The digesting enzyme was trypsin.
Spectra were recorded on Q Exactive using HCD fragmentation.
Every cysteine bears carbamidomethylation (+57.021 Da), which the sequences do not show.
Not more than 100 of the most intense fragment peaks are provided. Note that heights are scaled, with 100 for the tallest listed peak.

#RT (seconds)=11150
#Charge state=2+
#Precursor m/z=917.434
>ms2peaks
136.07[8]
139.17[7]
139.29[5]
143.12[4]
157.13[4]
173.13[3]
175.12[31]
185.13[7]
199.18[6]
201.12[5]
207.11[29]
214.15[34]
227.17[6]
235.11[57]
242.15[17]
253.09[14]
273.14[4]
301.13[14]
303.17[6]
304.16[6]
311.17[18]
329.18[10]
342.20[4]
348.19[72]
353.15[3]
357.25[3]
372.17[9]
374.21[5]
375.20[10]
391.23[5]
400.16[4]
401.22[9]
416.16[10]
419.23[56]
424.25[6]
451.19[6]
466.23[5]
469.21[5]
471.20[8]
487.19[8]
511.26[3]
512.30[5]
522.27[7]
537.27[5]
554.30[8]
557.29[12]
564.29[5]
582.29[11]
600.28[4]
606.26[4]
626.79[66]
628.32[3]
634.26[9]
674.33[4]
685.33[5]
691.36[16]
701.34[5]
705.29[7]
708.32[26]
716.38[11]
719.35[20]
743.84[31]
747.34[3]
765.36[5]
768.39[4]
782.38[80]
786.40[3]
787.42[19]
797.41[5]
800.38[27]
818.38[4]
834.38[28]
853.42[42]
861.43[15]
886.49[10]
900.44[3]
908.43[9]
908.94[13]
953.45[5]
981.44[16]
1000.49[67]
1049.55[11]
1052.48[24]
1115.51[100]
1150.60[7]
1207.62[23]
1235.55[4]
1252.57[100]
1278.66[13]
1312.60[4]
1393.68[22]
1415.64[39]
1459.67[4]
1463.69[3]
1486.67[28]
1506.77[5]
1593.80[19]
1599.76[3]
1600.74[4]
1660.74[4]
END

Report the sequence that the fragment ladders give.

The precursor ion at m/z 917.434 carries charge 2+, so its neutral mass is 1832.853 Da.

The y ions, taken from the C-terminus, build up from water plus a proton (19.018):
y1 175.12: +156.10 = R
y2 304.16: +129.04 = E
y3 375.20: +71.04 = A
y4 522.27: +147.07 = F
y5 685.33: +163.06 = Y
y6 782.38: +97.05 = P
y7 853.42: +71.04 = A
y8 1000.49: +147.07 = F
y9 1115.51: +115.02 = D
y10 1252.57: +137.06 = H
y11 1415.64: +163.07 = Y
y12 1486.67: +71.03 = A
y13 1599.76: +113.09 = L/I
What remains between the final y ion and the whole peptide (MH+)? 234.10 = tentatively A + Y, or F + S, or H + P, order unknown

b ladder (N-terminus first), start = proton (1.007):
b2 235.11: +234.10 = tentatively A + Y, or F + S, or H + P, order unknown
b3 348.19: +113.08 = L/I
b4 419.23: +71.04 = A
b5 582.29: +163.06 = Y
b6 719.35: +137.06 = H
b7 834.38: +115.03 = D
b8 981.44: +147.06 = F
b9 1052.48: +71.04 = A
b11 1312.60: +260.12 = tentatively L/I + M(+15.99), or P + Y, order unknown
b12 1459.67: +147.07 = F
From the last b ion to the whole peptide (MH+, less water): 356.18 = a stretch of undetermined residues

Reading, N- to C-terminus: [234.10]LAYHDFAPYFAER (unresolved stretches are given as masses). Each L may be isoleucine.

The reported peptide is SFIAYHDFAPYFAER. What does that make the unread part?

234.10: SF, 234.100 by calculation
Peptide mass: 1832.852 Da (calculated).

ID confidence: 99%
Fragment matches:
- y9, 1115.51
- y10, 1252.57
- y6, 782.38
- b3, 348.19
- y8, 1000.49
- y10²⁺, 626.79
- b2, 235.11
- b4, 419.23
- y7, 853.42
- y11, 1415.64
- y1, 175.12
- y12²⁺, 743.84
- a2, 207.11
- b7, 834.38
- y12, 1486.67
- y13²⁺, 800.38
- y11²⁺, 708.32
- b9, 1052.48
- b6, 719.35
- b8, 981.44
- a6, 691.36
- int(HD), 253.09
- int(YH), 301.13
- b5, 582.29
- y3, 375.20
- int(YHD), 416.16
- int(AYH), 372.17
- b4-H2O, 401.22
- precursor-H2O²⁺, 908.43
- int(AYHD), 487.19
- imm(Y), 136.07
- int(HDFA), 471.20
- a5, 554.30
- int(IA), 185.13
- y4, 522.27
- y2, 304.16
- a4, 391.23
- y6-NH3, 765.36
- y5, 685.33
- a8, 953.45
- b6-H2O, 701.34
- b12, 1459.67
- int(YH-CO), 273.14
- int(HDF), 400.16
- y10-NH3, 1235.55
- b11, 1312.60
- y13, 1599.76